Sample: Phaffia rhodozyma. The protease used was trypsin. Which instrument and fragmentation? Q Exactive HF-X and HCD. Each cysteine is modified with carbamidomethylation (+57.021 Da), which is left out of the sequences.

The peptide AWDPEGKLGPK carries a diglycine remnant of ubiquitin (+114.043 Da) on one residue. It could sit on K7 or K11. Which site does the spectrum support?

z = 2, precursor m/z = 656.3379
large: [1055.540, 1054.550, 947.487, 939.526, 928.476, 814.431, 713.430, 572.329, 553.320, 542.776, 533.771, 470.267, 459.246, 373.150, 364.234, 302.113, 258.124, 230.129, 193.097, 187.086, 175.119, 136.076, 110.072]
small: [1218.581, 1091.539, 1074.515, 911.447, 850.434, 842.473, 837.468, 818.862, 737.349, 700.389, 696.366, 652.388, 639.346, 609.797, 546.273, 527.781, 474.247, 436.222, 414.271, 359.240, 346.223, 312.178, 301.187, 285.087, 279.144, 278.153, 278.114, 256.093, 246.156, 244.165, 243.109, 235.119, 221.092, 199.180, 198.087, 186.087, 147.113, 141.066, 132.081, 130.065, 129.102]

Fits K7, not K11: y2 at 244.165, y3 at 301.187 and y4 at 414.271. site: K7 | peptide: AWDPEGK[GG]LGPK.

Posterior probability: 0.99
Assigned peaks:
939.526  y8
470.267  y8 2+
258.124  b2
1054.550  y9
230.129  a2
373.150  b3
713.430  y6
842.473  y7
301.187  y3
244.165  y2
414.271  y4
527.781  y9 2+
639.346  PEGK[GG]L internal
147.113  y1
129.102  y1-H2O
696.366  PEGK[GG]LG internal
Probably co-isolated: GGAGSGGGSCYGCGQVGHLAR, 3+, precursor 655.62. Ions: y1 175.119, b3 186.087, b4 243.109, y2 246.156, y3 359.240, y5 553.320, y6 652.388, y8 837.468